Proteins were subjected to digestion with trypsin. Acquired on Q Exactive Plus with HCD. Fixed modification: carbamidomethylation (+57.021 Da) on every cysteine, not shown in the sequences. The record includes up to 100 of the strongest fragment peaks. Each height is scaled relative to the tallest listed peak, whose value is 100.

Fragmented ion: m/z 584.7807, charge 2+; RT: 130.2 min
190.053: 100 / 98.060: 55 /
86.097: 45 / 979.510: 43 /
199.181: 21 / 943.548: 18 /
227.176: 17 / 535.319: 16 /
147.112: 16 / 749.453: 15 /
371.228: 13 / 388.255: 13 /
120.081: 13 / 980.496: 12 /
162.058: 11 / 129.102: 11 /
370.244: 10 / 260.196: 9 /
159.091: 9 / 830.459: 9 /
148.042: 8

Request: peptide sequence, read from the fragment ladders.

The precursor at m/z 584.7807, charge 2+, has a neutral mass of 1167.547 Da.

The y ions, taken from the C-terminus, build up from water plus a proton (19.018):
y1 147.112: +128.094 = K
y2 260.196: +113.084 = L/I
y3 388.255: +128.059 = Q
y4 535.319: +147.064 = F
y6 749.453: +214.134 = a gap consistent with L/I + T
y8 979.510: +230.057 = perhaps D + D
Taking the last y ion from MH+ leaves 189.04 = M(+15.99) with the terminal +42.01

These steps get as far as (ac)-M(ox)[230.057 Da][214.134 Da]FQLK, leaving the gaps open. L stands for leucine or isoleucine, which have the same mass.

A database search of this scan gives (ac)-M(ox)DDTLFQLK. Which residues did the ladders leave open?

- DD: calculated 230.054, observed 230.057
- TL: calculated 214.132, observed 214.134
Its calculated mass is 1167.548 Da, and the precursor gives 1167.547.

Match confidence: confident
Explained peaks: 147.112 is y1, 260.196 is y2, 388.255 is y3, 535.319 is y4, 749.453 is y6, 979.510 is y8, 190.053 is b1, 129.102 is y1-H2O, 370.244 is y3-H2O, 371.228 is y3-NH3, 162.058 is a1, 86.097 is imm(L/I), 120.081 is imm(F)